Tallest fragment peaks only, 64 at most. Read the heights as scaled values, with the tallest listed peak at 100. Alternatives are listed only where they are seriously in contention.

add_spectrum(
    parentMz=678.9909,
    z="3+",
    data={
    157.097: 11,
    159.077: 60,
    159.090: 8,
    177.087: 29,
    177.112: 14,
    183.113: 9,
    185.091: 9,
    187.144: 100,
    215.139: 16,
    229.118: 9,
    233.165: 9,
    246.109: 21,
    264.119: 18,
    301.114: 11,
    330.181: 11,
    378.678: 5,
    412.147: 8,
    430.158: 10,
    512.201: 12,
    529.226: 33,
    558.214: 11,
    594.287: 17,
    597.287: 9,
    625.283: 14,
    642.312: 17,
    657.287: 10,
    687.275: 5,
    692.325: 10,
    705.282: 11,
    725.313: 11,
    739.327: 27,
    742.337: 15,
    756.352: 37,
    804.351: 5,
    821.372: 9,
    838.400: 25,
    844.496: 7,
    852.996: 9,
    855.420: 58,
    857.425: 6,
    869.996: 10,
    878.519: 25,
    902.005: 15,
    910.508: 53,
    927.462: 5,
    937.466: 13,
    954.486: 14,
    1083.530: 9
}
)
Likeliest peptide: LGEDNINVVEGNEQFISAS - 90%
Elemental formula: C86H135N23O34
Calculated mass: 2033.9542 Da
Precursor mass error: -1.6 ppm
Cleavages seen: 8 of 18
Species: Bos taurus
Observed mass: 2033.951 Da
Termini: one end was not made by the enzyme
Order not fixed by the main ion series: L1-N5, G11-I16, A18-S19
Fragment assignments: 159.077 y2-H2O, 177.087 y2, 229.118 VE internal, 246.109 y3-H2O, 264.119 y3, 301.114 EGN internal, 430.158 EGNE internal, 512.201 b5-NH3, 529.226 b5, 625.283 b6-NH3, 642.312 b6, 739.327 b7-NH3, 756.352 b7, 838.400 b8-NH3, 855.420 b8, 937.466 b9-NH3, 954.486 b9, 1083.530 b10

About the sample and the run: Origin (species): Mus musculus. Conditions of this sample: material: brain. Digested with trypsin. Instrument = Q Exactive.